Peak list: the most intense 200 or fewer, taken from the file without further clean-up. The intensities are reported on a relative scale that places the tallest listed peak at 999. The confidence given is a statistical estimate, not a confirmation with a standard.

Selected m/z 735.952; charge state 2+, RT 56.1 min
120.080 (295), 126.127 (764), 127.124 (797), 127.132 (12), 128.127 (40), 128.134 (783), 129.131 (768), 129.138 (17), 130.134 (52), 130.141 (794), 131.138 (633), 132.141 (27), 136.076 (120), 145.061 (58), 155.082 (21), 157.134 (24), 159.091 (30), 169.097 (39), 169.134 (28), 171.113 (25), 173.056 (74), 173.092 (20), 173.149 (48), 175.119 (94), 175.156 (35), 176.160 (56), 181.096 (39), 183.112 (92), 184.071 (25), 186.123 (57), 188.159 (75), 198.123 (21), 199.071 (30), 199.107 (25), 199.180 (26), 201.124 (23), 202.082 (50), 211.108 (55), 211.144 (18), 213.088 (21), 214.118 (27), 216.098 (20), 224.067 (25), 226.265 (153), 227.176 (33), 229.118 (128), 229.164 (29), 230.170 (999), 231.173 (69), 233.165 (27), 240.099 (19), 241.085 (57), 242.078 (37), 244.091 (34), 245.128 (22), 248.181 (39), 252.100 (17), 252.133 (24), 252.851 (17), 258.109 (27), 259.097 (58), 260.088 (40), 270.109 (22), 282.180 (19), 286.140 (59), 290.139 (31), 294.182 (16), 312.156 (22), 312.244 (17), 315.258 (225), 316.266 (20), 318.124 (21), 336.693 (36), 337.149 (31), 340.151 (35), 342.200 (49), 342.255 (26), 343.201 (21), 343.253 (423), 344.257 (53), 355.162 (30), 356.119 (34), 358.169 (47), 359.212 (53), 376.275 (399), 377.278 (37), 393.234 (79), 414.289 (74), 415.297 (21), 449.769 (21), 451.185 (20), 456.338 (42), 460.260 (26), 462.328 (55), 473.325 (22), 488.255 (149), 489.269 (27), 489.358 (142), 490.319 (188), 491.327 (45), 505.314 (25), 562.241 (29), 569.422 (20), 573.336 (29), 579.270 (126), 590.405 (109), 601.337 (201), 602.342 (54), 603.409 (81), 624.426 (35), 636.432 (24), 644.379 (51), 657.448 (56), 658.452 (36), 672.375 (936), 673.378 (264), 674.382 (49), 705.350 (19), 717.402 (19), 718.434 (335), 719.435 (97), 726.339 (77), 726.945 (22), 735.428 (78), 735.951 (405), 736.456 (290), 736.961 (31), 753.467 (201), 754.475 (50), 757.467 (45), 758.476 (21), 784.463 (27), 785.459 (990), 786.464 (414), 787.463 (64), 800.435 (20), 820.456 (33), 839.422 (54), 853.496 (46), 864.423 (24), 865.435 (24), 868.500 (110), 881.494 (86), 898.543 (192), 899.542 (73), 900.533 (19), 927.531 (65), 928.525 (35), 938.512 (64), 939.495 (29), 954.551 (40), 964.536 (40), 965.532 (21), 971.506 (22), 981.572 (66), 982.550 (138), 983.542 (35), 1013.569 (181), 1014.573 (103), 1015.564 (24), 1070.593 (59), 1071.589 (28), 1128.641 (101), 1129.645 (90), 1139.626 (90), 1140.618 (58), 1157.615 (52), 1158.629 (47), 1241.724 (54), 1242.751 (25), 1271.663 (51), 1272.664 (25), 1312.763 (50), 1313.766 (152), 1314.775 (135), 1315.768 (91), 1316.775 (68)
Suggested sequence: (+229.16)-LFLDYTIK(+229.16) (prob. 0.99)
Mods: a TMT 6/10/11-plex tag on the N-terminus and a TMT 6/10/11-plex tag on K8 | Molecular formula: C66[13C]8H117N11[15N]2O17 | Intensity explained: 54% | Protein's organism: Homo sapiens | Observed mass: 1469.889 Da
Interpreted peaks: immonium F (120.080); reporter ion (126.127); reporter ion (127.124); reporter ion (127.132); reporter ion (128.127); reporter ion (128.134); reporter ion (129.131); reporter ion (129.138); reporter ion (130.134); reporter ion (130.141); reporter ion (131.138); reporter ion isotope (132.141); immonium Y (136.076); cleaved tag (230.170); cleaved tag isotope (231.173); a1 (315.258); b1 (343.253); b1 isotope (344.257); y1 (376.275); y1 isotope (377.278); a2 (462.328); y2 (489.358); b2 (490.319); b2 isotope (491.327); y3 (590.405); b3 (603.409); b4 (718.434); b4 isotope (719.435); p-H2O++ (726.945); p++ (735.951); p++ isotope (736.456); p++ 2nd isotope (736.961); y4 (753.467); y4 isotope (754.475); a5 (853.496); y5 (868.500); b5 (881.494); a6 (954.551); b6-H2O (964.536); b6-H2O isotope (965.532); y6 (981.572); b6 (982.550); y7 (1128.641); y7 isotope (1129.645)

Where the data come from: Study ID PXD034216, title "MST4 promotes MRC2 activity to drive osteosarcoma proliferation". The sample analysed here came from Homo sapiens. Experimental condition: strain: SaOS-2; material: osteosarcoma cells; tmt mix: MST4 overexpression and empty vector control, three replicates each. Proteolytic enzyme: trypsin. Instrument: Orbitrap Fusion, HCD.